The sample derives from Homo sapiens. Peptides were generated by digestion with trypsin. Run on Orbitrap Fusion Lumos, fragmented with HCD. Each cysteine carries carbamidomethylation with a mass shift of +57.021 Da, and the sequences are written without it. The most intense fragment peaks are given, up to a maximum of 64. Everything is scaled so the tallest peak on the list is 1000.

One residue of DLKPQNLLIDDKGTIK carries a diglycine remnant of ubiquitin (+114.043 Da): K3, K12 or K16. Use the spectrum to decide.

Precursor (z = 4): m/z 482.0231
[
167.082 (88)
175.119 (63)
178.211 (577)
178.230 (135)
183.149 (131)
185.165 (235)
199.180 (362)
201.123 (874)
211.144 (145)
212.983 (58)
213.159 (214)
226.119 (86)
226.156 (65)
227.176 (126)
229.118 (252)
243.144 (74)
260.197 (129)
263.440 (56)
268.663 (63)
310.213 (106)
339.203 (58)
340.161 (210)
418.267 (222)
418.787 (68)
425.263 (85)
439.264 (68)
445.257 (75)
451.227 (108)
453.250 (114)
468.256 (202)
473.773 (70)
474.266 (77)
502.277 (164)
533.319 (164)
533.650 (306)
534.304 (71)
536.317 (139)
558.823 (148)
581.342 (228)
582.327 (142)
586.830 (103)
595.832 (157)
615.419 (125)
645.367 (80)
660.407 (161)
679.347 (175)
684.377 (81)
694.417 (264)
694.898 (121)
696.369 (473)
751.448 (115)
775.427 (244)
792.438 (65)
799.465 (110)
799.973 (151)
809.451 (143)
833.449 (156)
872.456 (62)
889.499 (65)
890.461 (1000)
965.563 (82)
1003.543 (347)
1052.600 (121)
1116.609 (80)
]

The site of modification is K12; the peptide is DLKPQNLLIDDK[GG]GTIK. The evidence from y2 at 260.197, y4 at 418.267 and b14^2+ at 833.449 fits K12 and not K16. y6 at 775.427, y7 at 890.461 and y8 at 1003.543 will fit K12 but will not fit K3.

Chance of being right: 99%
Ions assigned: 199.18: internal LL-CO, 201.12: a2, 226.12: internal PQ, 226.16: internal KP, 227.18: internal LL, 229.12: b2, 260.20: y2, 339.20: b3-H2O, 340.16: internal PQN, 418.27: y4, 453.25: internal PQNL, 468.26: internal KPQN, 502.28: y8^2+, 558.82: y9^2+, 582.33: b5, 660.41: y5, 679.35: b6-NH3, 696.37: b6, 775.43: y6, 792.44: b7-NH3, 809.45: b7, 833.45: b14^2+, 872.46: y7-H2O, 890.46: y7, 1003.54: y8